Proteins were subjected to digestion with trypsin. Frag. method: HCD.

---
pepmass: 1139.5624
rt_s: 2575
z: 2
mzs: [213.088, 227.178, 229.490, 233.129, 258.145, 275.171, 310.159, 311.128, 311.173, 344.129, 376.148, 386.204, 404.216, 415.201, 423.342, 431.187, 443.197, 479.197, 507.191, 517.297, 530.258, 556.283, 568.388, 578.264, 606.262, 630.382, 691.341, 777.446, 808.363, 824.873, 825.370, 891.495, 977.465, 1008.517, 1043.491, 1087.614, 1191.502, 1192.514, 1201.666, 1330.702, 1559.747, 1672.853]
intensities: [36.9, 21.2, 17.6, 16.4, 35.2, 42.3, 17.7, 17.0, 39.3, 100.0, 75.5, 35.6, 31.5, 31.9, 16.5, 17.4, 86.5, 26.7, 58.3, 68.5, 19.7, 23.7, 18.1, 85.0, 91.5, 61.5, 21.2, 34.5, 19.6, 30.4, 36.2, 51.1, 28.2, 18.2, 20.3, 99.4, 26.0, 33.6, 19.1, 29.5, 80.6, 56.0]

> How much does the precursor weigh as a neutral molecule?
M = (m/z − 1.00728) × 2 = 2277.110 Da.

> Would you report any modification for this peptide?
No, none.

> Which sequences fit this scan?
* YPDMVINDENPVNFLLEQK, 0.99

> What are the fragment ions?
213.088 is int(PD), 233.129 is a2, 258.145 is y2-NH3, 275.171 is y2, 311.173 is int(NPV), 344.129 is int(PDM), 376.148 is b3, 386.204 is y3-H2O, 404.216 is y3, 443.197 is int(PDMV), 479.197 is a4, 507.191 is b4, 517.297 is y4, 556.283 is int(PDMVI), 578.264 is a5, 606.262 is b5, 630.382 is y5, 777.446 is y6, 891.495 is y7, 1087.614 is y9, 1191.502 is b10, 1192.514 is b10 13C, 1201.666 is y10, 1330.702 is y11, 1672.853 is y14

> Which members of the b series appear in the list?
b3, b4, b5 and b10.

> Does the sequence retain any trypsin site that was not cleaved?
Missed cleavages: none.